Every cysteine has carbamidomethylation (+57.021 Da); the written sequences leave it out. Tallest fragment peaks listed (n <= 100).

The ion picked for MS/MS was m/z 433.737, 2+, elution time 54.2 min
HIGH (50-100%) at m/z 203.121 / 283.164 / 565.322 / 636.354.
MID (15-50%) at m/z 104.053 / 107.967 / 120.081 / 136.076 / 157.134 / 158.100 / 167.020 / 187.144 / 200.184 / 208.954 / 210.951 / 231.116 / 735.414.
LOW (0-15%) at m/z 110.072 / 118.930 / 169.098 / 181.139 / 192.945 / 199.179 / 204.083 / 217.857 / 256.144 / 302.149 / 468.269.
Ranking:
* MVAPWTR[Label:13C(6)] (99%)
Share of listed intensity explained: 59%
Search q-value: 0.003
Protein's organism: Homo sapiens
Residues the ladder does not order: W5-T6
Assignments: 104.05 (M immonium) | 169.10 (internal-AP) | 181.14 (y(1)) | 203.12 (a(2)) | 231.12 (b(2)) | 283.16 (y(4)^2) | 302.15 (b(3)) | 468.27 (y(3)) | 565.32 (y(4)) | 636.35 (y(5)) | 735.41 (y(6))

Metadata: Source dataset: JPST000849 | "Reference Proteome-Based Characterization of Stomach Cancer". In terms of species, the sample is from Homo sapiens. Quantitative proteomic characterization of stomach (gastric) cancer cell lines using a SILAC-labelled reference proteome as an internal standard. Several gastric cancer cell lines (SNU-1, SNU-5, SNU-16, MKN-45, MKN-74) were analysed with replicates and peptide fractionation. The peptides come from proteins digested with trypsin. The spectra come from Q Exactive, and fragmentation was by HCD.